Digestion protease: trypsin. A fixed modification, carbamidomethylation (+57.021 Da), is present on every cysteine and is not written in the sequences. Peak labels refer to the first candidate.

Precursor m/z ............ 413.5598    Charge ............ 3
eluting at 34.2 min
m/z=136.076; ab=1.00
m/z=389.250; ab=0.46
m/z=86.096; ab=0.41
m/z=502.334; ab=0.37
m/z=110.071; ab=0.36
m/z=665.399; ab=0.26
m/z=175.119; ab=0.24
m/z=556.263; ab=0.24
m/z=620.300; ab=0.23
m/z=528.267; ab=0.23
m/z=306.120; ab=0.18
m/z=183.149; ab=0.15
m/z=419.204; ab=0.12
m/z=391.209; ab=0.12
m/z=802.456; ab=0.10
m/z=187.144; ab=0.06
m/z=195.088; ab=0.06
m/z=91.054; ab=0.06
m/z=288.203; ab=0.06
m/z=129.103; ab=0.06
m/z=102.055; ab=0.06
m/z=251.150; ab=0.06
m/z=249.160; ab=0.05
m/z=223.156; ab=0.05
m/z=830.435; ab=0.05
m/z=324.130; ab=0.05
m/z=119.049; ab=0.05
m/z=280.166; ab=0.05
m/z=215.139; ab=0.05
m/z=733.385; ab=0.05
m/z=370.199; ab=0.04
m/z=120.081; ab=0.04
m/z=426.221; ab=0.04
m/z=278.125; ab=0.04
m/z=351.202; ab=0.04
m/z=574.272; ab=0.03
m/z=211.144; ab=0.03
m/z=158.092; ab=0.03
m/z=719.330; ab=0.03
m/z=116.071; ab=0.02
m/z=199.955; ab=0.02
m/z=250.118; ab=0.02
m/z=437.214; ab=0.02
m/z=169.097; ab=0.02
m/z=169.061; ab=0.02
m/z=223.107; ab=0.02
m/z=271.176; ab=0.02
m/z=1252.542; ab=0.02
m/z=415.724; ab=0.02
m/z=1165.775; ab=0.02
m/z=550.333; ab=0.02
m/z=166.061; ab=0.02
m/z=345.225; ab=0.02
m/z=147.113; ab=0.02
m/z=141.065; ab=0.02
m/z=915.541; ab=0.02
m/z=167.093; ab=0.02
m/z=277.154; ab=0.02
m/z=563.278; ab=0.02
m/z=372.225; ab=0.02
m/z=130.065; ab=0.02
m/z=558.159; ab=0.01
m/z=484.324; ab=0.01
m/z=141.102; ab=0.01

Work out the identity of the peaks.
175.12 (y1 +R), 288.20 (y2 +I), 389.25 (y3 +T), 502.33 (y4 +L), 665.40 (y5 +Y), 802.46 (y6 +H), 915.54 (y7 +I), 324.13 (b3 +EGH), 437.21 (b4 +I), 574.27 (b5 +H), 158.09 (y1-NH3), 271.18 (y2-NH3), 372.23 (y3-NH3), 484.32 (y4-H2O), 169.06 (b2-H2O), 306.12 (b3-H2O), 419.20 (b4-H2O), 556.26 (b5-H2O), 719.33 (b6-H2O), 102.06 (a1), 167.09 (int. GH-CO), 187.14 (int. LT-CO), 195.09 (int. GH), 215.14 (int. LT), 223.16 (int. HI-CO), 249.16 (int. YL-CO), 251.15 (int. HI), 277.15 (int. YL), 86.10 (imm(L/I)), 110.07 (imm(H)), 136.08 (imm(Y))

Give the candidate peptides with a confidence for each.
  EGHIHYLTIR - 0.99
Probable second peptide in the scan: APLSVTSYPIGHNHR, 4+, precursor 412.97. Ions: 169.10 (b2), 426.22 (y3), 563.28 (y4), 620.30 (y5), 733.39 (y6), 830.44 (y7)